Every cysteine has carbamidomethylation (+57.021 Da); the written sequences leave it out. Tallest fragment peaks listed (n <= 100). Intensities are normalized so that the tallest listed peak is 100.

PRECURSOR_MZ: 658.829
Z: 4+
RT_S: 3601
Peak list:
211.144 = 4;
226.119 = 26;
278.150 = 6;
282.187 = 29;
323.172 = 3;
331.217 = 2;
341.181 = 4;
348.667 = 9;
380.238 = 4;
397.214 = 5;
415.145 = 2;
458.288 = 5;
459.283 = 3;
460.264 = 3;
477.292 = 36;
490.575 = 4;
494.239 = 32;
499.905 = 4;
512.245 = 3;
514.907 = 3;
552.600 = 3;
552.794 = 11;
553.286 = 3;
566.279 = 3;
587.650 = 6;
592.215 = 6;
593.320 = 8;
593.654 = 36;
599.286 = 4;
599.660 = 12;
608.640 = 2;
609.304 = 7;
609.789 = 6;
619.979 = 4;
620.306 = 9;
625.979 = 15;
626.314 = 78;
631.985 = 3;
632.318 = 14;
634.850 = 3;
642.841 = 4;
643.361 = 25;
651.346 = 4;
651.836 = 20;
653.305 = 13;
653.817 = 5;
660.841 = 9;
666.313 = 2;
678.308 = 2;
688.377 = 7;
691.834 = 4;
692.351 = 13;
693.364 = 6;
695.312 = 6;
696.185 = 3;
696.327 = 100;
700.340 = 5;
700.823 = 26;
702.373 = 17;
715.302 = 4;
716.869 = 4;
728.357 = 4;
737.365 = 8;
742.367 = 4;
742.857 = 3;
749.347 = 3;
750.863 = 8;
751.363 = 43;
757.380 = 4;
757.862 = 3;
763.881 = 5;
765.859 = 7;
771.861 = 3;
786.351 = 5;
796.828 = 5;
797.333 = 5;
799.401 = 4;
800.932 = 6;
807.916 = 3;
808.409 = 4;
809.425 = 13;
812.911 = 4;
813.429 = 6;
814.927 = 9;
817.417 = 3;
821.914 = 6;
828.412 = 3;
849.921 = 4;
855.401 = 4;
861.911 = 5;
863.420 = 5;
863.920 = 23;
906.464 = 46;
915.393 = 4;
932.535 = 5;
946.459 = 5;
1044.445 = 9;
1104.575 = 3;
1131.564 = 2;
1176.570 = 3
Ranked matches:
- R(+6)VS(ph)EVEEEK(+4)EPVPQPLPSDDTR(+6) (secure)
Modifications: a heavy SILAC label on R1, phosphorylation on S3, a SILAC label on K9 and a heavy SILAC label on R22; Molecular formula: C95[13C]12H171[2H]4N30O44P; Monoisotopic mass: 2631.2770 Da; Explained intensity: 40%; Protein match: U4/U6.U5 tri-snRNP-associated protein 1 (SART1, O43290); Stretches of unproven order: R1-E4, V5-E6, K9-E10, P11-V12, P13-Q14, P17-S18, T21-R22
Peak identities: 211.144: int PL, 226.119: int PQ, 282.187: y2, 323.172: int PQP, 331.217: b3-H3PO4, 348.667: y6 2+, 397.214: y3, 415.145: int PSDD, 460.264: b4-H3PO4, 512.245: y4, 608.640: b15 3+, 653.305: b10 2+, 688.377: b6-H3PO4, 692.351: y18 3+, 696.327: y6, 702.373: b12-H3PO4 2+, 742.857: b12-NH3 2+, 751.363: b12 2+, 786.351: b6, 814.927: b14-H3PO4 2+, 817.417: b7-H3PO4, 855.401: b14-NH3 2+, 863.920: b14 2+, 906.464: y8, 915.393: b7, 946.459: b8-H3PO4, 1044.445: b8

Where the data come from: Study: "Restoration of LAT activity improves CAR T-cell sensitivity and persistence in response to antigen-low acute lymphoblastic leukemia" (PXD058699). Species: Homo sapiens. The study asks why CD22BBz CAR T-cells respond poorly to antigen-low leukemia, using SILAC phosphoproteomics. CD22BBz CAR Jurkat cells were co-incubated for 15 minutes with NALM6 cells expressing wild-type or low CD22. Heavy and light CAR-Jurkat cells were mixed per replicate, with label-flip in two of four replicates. Sample conditions: strain: Jurkat (CD22BBz CAR clone) co-incubated with NALM6; material: cells; time: 15 min co-incubation; extract: phosphopeptides (TiO2 and Fe-NTA enrichment); fraction: high pH fraction 11. For digestion, trypsin was used. How were the spectra acquired? On Q Exactive HF-X, using HCD.